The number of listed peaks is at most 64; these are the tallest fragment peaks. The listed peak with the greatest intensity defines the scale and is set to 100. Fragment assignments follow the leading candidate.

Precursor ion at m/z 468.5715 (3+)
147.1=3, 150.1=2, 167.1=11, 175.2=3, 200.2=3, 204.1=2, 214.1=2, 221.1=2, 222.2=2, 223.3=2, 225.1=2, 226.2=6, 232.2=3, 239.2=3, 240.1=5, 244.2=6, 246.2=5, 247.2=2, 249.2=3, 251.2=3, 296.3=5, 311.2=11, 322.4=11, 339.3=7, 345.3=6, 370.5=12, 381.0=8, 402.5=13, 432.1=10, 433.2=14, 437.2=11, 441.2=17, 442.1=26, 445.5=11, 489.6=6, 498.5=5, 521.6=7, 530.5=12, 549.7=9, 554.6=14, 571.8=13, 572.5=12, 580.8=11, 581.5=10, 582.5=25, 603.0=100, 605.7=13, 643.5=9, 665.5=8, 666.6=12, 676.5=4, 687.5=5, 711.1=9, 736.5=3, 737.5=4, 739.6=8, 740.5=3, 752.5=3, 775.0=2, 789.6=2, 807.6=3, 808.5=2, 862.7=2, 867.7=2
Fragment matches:
| m/z | ion |
|---|---|
| 147.1 | y1 |
| 167.1 | a1 |
| 226.2 | y2-18 |
| 244.2 | y2 |
| 296.3 | b2 |
| 345.3 | y3 |
| 370.5 | y6(2+) or y9(3+) |
| 498.5 | y8(2+) |
| 530.5 | b8(2+) |
| 554.6 | y9(2+) |
| 571.8 | b9-18(2+) |
| 580.8 | b9(2+) |
| 605.7 | y10(2+) |
| 665.5 | b5 |
| 739.6 | y6 |
| 740.5 | y6+i |
Peptide: H[Carbamidomethyl]TLQQHQETPK, tentative / [Carbamidomethyl]-HTLQQHQETPK, doubtful
Protein's organism: Homo sapiens; Measured neutral mass: 1402.693 Da

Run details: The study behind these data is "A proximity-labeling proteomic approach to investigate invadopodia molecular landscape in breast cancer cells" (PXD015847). The biological source of the sample is Homo sapiens. The sample: strain: MDA-MB-231; material: cells; extract: avidin pulldown of biotinylated proteins. The protease here was trypsin. Source instrument: LTQ Orbitrap Velos. MS2 resolution: low (0.5 m/z tolerance).